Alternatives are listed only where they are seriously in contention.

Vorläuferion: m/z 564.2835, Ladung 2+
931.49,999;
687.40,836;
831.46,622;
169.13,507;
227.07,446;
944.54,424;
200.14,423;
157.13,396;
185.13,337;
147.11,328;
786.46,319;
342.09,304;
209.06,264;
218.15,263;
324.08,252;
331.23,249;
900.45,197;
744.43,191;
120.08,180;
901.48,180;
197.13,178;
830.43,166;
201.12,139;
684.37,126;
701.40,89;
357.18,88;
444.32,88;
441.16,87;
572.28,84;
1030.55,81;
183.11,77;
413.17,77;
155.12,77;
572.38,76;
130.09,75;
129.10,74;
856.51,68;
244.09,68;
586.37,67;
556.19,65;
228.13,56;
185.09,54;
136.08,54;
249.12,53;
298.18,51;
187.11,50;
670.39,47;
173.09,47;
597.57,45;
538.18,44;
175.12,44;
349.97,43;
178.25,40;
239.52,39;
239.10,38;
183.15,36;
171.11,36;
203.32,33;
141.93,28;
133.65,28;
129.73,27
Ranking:
- EN[Ammonia-loss]DVDQLLAK (prob. 75%)
Observed mass: 1126.552 Da
Matched peaks:
147.11  y1
218.15  y2
331.23  y3
444.32  y4
572.38  y5
687.40  y6
227.07  b2
342.09  b3
441.16  b4
556.19  b5
129.10  y1-H2O
130.09  y1-NH3
200.14  y2-H2O
201.12  y2-NH3
209.06  b2-H2O
324.08  b3-H2O
538.18  b5-H2O
413.17  a4
357.18  int. DQL

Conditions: Species listed for the study: Spodoptera frugiperda and Trichoplusia ni. Sample details: strain: High Five; material: cells; extract: tryptic peptides, high pH reversed-phase prefractionated; method: MaxQuant Andromeda peak list, HCD FTMS. The sample was digested using trypsin. Processing: isotope clusters collapsed and converted to charge 1; other peaks left as measured.